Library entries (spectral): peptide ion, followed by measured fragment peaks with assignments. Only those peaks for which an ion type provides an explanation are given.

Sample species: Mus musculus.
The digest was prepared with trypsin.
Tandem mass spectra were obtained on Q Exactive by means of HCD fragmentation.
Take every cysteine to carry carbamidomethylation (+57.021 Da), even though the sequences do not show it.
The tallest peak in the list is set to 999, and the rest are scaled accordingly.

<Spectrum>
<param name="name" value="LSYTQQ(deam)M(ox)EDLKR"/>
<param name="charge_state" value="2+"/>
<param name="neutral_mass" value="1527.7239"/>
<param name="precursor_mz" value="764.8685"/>
<m_z>136.075 173.128 175.118 201.122 212.103 223.107 230.113 237.122 247.107 251.102 265.117 303.213 334.138 346.175 352.149 359.156 364.185 416.297 447.223 465.233 523.750 524.243 531.324 532.754 551.279 574.274 583.278 632.810 660.366 664.808 665.310 676.326 699.319 699.819 708.325 708.827 732.868 733.367 743.402 755.861 756.360 807.400 872.445 918.435 936.443 1000.504 1047.479 1064.502 1101.551 1165.549 1264.615 1328.607 1351.650</m_z>
<h>999 160 364 195 40 156 109 105 54 80 97 81 69 170 53 41 42 210 61 69 40 99 140 50 89 48 180 97 137 114 117 68 47 50 89 109 78 99 198 35 42 186 284 58 258 206 58 187 223 207 80 45 39</h>
<label>"immonium Y" "a2" "y1" "b2" "internal TQ-H2O" "internal SY-CO" "internal TQ" "internal YT-CO" "internal YT-H2O" "internal SY" "internal YT" "y2" "internal SYT-H2O" "b3-H2O" "internal SYT" "internal TQQ(deam)" "b3" "y3" "b4-H2O" "b4" "y8-H2O²⁺" "y8-NH3²⁺" "y4" "y8²⁺" "y9-CH4SO²⁺" "y9-H2O²⁺" "y9²⁺" "y10-CH4SO²⁺" "y5" "y10²⁺" "y10²⁺ iso1" "y11-CH4SO²⁺" "y11-H2O²⁺" "y11-H2O²⁺ iso1" "y11²⁺" "y11²⁺ iso1" "precursor-CH4SO²⁺" "precursor-CH4SO²⁺ iso1" "y6-CH4SO" "precursor-H2O²⁺" "precursor-NH3²⁺" "y6" "y7-CH4SO" "y7-H2O" "y7" "y8-CH4SO" "y8-NH3" "y8" "y9-CH4SO" "y9" "y10-CH4SO" "y10" "y11-CH4SO"</label>
</Spectrum>
Est. probability: 98%

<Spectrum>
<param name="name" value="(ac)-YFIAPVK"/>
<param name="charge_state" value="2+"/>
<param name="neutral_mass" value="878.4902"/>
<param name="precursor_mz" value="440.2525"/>
<m_z>70.066 72.081 84.081 86.097 120.080 129.102 130.086 136.075 141.102 147.112 169.097 169.133 178.086 197.128 233.164 246.181 261.159 268.165 282.180 325.154 325.222 335.137 343.233 353.149 414.270 466.233 527.353 537.270 674.424</m_z>
<h>351 197 344 882 290 228 170 372 48 302 62 150 999 111 57 64 38 47 46 375 41 36 534 199 216 52 140 38 90</h>
<label>"immonium P" "immonium V" "immonium K-NH3" "immonium L/I" "immonium F" "y1-H2O" "y1-NH3" "immonium Y" "internal AP-CO" "y1" "internal AP" "internal PV-CO" "a1" "internal PV" "internal FI-CO" "y2" "internal FI" "internal APV" "internal IAP" "a2" "y3-H2O" "b2-H2O" "y3" "b2" "y4" "b3" "y5" "b4" "y6"</label>
</Spectrum>
Est. probability: 85%